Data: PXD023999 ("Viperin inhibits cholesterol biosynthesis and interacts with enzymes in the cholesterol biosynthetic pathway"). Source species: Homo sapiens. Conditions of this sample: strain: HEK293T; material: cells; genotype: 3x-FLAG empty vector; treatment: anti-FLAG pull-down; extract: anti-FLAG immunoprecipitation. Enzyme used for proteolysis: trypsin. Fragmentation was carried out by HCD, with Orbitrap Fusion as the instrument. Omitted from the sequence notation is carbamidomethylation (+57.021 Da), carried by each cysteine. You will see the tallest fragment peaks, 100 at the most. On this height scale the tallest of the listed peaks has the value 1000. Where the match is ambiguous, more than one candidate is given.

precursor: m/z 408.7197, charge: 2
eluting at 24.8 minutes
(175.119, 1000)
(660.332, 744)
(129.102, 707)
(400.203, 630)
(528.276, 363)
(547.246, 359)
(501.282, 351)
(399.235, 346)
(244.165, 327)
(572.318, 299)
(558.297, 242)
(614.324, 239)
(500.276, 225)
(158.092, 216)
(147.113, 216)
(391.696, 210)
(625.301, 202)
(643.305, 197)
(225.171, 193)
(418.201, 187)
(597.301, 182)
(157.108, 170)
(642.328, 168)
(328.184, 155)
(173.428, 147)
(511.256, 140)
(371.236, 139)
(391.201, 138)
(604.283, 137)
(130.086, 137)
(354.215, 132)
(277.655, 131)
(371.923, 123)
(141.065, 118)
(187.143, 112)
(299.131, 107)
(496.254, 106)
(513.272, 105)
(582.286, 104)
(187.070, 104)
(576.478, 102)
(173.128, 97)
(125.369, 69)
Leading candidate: RLEGEGR
Confidence: 90%
Other contenders: RLEGGER (confidence 5%)
Two adjacent residues could be the other way round.
Modifications: none
Formula: C32H57N13O12
Theoretical neutral mass: 815.4250 Da
Precursor mass error: -0.1 ppm
Explained intensity: 40%
Protein: Isoform 1 of Leucine-rich repeat-containing G-protein coupled receptor 6 (LGR6, Q9HBX8-1)
Species: Homo sapiens
Order not shown by the fragments: G4-G6
Annotated peaks under the best match:
- y1-H2O, 157.108
- y1-NH3, 158.092
- y1, 175.119
- internal EG, 187.070
- a3, 371.236
- b3, 399.235
- parent-NH3²⁺, 400.203
- y4, 418.201
- y5, 547.246
- y6-NH3, 643.305
- y6, 660.332